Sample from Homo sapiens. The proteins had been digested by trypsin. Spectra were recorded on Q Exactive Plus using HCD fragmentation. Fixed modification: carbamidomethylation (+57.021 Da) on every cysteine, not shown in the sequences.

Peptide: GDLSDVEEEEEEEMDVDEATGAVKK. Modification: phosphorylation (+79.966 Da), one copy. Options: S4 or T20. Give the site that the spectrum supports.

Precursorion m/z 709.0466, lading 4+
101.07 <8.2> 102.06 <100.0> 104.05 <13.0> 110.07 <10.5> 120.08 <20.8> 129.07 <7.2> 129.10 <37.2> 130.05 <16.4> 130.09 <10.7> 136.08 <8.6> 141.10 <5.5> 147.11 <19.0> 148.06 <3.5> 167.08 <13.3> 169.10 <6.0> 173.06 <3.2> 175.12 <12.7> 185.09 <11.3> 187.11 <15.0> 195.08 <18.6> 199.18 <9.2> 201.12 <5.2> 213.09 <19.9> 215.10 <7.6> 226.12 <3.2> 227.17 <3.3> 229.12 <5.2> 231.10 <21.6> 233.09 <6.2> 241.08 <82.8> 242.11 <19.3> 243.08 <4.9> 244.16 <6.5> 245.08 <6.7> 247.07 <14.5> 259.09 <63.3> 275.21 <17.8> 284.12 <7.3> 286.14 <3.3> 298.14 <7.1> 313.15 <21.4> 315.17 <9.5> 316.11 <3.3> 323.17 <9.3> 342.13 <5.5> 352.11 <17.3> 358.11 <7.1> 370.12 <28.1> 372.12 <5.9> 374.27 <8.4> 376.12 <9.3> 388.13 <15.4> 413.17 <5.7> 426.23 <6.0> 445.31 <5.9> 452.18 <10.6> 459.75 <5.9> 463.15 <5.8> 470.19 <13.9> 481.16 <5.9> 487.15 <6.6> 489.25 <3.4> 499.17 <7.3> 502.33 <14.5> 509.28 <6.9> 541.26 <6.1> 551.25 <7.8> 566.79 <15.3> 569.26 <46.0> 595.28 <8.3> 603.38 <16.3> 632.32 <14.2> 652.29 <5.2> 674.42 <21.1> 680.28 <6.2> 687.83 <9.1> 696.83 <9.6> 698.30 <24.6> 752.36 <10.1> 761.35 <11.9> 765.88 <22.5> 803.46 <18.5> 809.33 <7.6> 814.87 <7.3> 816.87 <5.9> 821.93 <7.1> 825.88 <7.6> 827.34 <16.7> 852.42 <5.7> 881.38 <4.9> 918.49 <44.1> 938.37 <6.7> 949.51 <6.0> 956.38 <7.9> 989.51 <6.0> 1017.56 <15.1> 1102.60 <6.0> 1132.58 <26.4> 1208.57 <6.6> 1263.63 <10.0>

Result: site S4, GDLS(+79.97)DVEEEEEEEMDVDEATGAVKK. The ion evidence from y7 at 674.42, y9 at 918.49 and y11 at 1132.58 matches a modified S4 and not a modification on T20.

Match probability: 99%
Fragment assignments: 102.06 Imm-E; 569.26 b6-H3PO4; 918.49 y9; 129.10 y1-H2O; 370.12 int(EEE-H2O); 1132.58 y11; 698.30 b7-H3PO4; 674.42 y7; 147.11 y1; 803.46 y8; 275.21 y2; 827.34 b8-H3PO4; 603.38 y6; 388.13 int(EEE); 566.79 y11^2+; 1017.56 y10; 502.33 y5; 632.32 y12^2+; 470.19 b5-H3PO4; 104.05 Imm-M; 761.35 y14^2+; 130.09 y1-NH3; 752.36 y14-H2O^2+; 1263.63 y12; 696.83 y13^2+; 376.12 int(EMD); 687.83 y13-H2O^2+; 374.27 y3; 956.38 b9-H3PO4; 825.88 y15^2+; 358.11 int(EMD-H2O); 509.28 y10^2+; 445.31 y4; 459.75 y9^2+; 816.87 y15-H2O^2+; 316.11 int(DEA); 286.14 b3; 173.06 b2